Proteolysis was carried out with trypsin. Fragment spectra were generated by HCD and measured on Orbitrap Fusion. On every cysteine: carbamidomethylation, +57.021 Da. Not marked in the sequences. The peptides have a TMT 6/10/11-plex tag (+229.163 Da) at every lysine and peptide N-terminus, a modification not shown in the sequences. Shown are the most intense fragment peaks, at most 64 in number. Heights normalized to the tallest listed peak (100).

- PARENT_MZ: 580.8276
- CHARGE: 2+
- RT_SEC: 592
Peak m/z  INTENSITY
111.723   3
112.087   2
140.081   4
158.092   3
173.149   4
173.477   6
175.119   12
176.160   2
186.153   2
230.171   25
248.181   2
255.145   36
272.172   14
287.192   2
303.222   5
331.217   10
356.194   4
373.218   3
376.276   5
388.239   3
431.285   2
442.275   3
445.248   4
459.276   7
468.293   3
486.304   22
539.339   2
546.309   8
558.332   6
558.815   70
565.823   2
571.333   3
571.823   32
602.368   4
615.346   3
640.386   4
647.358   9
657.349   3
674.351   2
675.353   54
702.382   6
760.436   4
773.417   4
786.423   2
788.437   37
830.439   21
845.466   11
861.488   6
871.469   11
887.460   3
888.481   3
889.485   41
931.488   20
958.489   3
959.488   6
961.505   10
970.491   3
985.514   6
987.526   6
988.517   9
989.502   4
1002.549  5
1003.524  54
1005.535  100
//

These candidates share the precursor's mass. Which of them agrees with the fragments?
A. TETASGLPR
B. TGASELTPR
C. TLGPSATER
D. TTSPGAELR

Chosen: B (TGASELTPR). The number of matched b and y ions is 6 for A, 15 for B, 3 for C and 3 for D.

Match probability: 0.99
Marked peaks:
immonium R-NH3: 112.09
y1-NH3: 158.09
y1: 175.12
cleaved tag: 230.17
y2-NH3: 255.15
y2: 272.17
a1: 303.22
b1: 331.22
y3-NH3: 356.19
y3: 373.22
b2: 388.24
a3: 431.29
b3: 459.28
y4-H2O: 468.29
y4: 486.30
b4: 546.31
parent-H2O²⁺: 571.82
y5: 615.35
a5: 647.36
b5: 675.35
y6: 702.38
a6: 760.44
y7: 773.42
b6: 788.44
y8: 830.44
a7: 861.49
b7-H2O: 871.47
b7: 889.49